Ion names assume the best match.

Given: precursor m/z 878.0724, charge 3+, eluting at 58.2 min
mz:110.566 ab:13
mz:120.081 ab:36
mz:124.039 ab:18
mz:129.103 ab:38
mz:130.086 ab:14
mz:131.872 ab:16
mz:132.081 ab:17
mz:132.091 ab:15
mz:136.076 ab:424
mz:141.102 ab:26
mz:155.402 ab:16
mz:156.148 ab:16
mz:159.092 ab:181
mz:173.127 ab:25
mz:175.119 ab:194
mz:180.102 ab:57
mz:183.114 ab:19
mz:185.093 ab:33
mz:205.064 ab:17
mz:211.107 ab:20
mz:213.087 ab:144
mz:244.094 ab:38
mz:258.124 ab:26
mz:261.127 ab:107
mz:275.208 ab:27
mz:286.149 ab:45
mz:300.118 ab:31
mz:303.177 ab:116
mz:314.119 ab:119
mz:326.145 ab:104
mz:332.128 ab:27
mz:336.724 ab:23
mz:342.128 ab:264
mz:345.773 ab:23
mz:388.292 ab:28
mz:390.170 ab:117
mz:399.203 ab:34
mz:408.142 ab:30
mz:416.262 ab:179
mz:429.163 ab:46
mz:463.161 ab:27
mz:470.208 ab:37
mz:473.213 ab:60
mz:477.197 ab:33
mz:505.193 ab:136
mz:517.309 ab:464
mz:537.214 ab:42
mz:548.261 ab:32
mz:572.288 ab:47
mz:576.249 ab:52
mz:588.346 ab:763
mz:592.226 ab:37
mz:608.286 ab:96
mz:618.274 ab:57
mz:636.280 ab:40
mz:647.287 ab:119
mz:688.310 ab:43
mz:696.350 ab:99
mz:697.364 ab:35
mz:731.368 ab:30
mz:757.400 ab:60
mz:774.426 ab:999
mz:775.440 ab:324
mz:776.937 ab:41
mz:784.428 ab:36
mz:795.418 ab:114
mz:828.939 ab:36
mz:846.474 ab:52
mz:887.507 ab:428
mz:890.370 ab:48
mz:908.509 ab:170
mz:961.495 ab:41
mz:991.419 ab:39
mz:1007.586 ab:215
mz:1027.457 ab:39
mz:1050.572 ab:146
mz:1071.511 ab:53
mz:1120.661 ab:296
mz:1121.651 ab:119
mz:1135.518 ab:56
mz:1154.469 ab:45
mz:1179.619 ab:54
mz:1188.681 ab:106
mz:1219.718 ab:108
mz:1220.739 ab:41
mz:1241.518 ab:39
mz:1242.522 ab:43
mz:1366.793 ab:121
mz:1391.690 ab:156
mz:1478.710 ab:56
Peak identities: {"Y immonium": 136.076, "W immonium": 159.092, "y1": 175.119, "internal SP": 185.093, "internal PD": 213.087, "internal QD": 244.094, "internal WA": 258.124, "b2": 261.127, "y2-17": 286.149, "internal SPD": 300.118, "y2": 303.177, "internal PDE": 342.128, "b3": 390.170, "internal DEY": 408.142, "y3": 416.262, "internal SPDE": 429.163, "internal M[Oxidation]EW": 463.161, "internal PDEY": 505.193, "y4": 517.309, "b4": 576.249, "y5": 588.346, "internal PDEYL": 618.274, "b5": 647.287, "y11^2": 696.350, "y6-17": 757.400, "y6": 774.426, "y7": 887.507, "b7": 890.370, "b8": 991.419, "y8": 1050.572, "y9": 1179.619, "b10": 1241.518, "b10 M+1": 1242.522, "y11": 1391.690}
Peptide candidates: {"LM[Oxidation]EWAQDTYSPDEYLWATIQR": "near certain"}
Elemental formula: C119H170N28O38S | Error: +0.1 ppm | Matched intensity: 63% | Protein: Beta-1,3-galactosyl-O-glycosyl-glycoprotein beta-1,6-N-acetylglucosaminyltransferase (GCNT1, Q02742) | Order taken from the database: L1-M2, Q6-D7, Y9-S10, P11-D12

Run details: Material from Homo sapiens was analysed. The enzyme used for digestion was trypsin. Fragmentation was carried out by HCD.